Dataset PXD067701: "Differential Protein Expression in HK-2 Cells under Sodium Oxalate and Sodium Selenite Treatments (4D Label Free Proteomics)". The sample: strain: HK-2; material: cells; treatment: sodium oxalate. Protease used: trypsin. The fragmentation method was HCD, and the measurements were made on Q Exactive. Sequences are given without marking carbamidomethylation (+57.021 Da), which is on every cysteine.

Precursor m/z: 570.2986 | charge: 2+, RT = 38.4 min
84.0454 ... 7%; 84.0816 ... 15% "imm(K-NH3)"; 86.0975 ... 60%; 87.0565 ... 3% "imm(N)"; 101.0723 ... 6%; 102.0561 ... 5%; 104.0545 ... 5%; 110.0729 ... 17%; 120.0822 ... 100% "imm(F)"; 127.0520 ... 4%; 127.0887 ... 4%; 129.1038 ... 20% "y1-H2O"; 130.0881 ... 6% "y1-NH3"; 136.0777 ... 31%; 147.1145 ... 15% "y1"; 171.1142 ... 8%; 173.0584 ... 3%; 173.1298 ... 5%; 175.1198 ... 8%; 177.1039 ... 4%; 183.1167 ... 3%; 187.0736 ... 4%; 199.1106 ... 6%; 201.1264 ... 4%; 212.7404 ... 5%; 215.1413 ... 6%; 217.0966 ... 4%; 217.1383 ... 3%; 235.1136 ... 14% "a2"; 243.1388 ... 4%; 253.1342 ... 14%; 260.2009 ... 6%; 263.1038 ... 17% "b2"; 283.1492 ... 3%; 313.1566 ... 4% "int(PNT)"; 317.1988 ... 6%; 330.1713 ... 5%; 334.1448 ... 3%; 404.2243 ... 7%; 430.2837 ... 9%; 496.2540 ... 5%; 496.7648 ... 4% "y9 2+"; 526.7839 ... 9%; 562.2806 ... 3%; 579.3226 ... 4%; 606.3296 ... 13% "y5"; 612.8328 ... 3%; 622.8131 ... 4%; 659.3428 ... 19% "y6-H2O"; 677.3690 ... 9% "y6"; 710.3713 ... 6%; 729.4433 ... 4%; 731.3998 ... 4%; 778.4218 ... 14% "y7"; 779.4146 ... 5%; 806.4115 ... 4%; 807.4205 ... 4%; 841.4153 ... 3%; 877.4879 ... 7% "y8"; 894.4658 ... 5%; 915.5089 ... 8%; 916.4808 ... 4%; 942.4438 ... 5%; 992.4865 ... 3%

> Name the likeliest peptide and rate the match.
FDVTAPNTFK, probability 99%

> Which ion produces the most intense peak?
The signal at m/z 120.0822 is annotated imm(F): the immonium ion of phenylalanine.

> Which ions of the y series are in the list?
y1, y5, y6, y7, y8 and y9.

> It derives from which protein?
Ras-related protein Rab-7a (RAB7A, P51149), residues 88 to 97.